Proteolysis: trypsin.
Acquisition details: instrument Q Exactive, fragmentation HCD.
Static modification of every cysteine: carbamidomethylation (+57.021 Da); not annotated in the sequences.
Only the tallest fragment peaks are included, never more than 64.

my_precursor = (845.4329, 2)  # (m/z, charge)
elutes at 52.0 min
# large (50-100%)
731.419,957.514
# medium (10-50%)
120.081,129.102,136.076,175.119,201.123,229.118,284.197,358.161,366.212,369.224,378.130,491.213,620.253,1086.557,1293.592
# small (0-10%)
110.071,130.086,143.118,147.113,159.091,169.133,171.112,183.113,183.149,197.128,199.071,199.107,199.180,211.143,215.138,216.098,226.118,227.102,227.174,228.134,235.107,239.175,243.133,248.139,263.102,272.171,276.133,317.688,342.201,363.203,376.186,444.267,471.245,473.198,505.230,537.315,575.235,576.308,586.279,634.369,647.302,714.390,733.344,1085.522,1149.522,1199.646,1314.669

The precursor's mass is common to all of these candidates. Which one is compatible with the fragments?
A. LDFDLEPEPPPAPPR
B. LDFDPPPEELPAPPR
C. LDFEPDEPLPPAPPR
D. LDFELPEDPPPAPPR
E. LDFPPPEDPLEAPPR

Candidate A: LDFDLEPEPPPAPPR. Matched ions (b and y): 15 for A, 9 for B, 9 for C, 11 for D and 6 for E.

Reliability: almost certain
Ion assignments:
y9	957.51
y7	731.42
Imm-F	120.08
b2	229.12
b4	491.21
y3	369.22
a2	201.12
int(DFD)	378.13
y10	1086.56
y7²⁺	366.21
y1	175.12
int(DLE)	358.16
int(LE)	243.13
int(DF)	263.10
b3	376.19
int(EP)	227.10
int(LE-CO)	215.14
int(DF-CO)	235.11
y6	634.37
b4-H2O	473.20
y11	1199.65
y7-NH3	714.39
int(PPPA)	363.20
b6	733.34
int(FDLE)	505.23
y2	272.17
y5	537.32
int(EP-CO)	199.11
y12	1314.67